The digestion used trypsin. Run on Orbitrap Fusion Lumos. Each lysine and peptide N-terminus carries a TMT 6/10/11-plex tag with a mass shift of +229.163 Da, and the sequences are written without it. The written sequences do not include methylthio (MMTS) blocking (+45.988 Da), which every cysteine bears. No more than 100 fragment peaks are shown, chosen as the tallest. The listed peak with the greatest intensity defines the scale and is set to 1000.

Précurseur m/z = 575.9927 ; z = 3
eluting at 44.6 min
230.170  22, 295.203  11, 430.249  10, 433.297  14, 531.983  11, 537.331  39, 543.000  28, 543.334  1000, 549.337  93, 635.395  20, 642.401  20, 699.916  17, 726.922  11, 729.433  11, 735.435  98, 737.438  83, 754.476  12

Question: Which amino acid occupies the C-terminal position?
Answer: K (lysine).

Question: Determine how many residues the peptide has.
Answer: The peptide is 11 residues long.

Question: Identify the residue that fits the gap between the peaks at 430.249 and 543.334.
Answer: Spacing 113.085 -> leucine or isoleucine (L/I), residue mass 113.084.

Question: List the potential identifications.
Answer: EALVSQLS(ph)RGK (95%)

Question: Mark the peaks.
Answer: 230.17 [cleaved tag] | 295.20 [y3^2] | 430.25 [b2] | 433.30 [y2] | 543.33 [b3] | 635.40 [y10-H3PO4^2] | 642.40 [b4] | 729.43 [b5]

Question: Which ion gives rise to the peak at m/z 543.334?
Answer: The peak at m/z 543.334 comes from b3, that is, the first 3 residues (EAL), charge 1+.

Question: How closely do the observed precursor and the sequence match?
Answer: The deviation from the calculated m/z of 575.9937 is -1.7 ppm.

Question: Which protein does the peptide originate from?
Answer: Myosin-2 (Myh2, G3UW82), residues 1302 to 1312.